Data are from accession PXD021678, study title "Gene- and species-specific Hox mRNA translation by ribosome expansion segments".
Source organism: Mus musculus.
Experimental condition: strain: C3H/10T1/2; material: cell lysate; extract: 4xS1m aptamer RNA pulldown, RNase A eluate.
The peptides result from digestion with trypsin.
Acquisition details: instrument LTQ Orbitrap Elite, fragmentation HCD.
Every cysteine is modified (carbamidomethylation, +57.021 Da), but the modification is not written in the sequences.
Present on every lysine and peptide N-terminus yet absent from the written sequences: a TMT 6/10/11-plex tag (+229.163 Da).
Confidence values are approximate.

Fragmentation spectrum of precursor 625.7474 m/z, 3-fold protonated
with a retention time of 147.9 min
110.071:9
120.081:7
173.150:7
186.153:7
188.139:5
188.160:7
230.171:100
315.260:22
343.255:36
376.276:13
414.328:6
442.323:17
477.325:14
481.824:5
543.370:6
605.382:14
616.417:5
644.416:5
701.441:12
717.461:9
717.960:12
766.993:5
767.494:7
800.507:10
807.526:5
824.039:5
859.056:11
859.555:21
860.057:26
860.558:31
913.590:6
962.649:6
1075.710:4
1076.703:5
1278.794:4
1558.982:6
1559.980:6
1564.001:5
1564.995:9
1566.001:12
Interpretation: LVTTGVLKQTK (99%)
Calculated mass: 1874.2173 Da | Precursor mass error: +1.6 ppm | Explained intensity: 62% | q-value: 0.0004 | Measured neutral mass: 1874.220 Da | Order not shown by the fragments: none
Interpreted peaks: 230.171: tag ion; 315.260: a1; 343.255: b1; 376.276: y1; 414.328: a2; 442.323: b2; 477.325: y2; 481.824: y4(2+); 543.370: b3; 605.382: y3; 616.417: y7(2+); 644.416: b4; 701.441: b5; 717.461: y9(2+); 717.960: y9(2+) iso1; 766.993: y10(2+); 767.494: y10(2+) iso1; 800.507: b6; 913.590: b7; 962.649: y4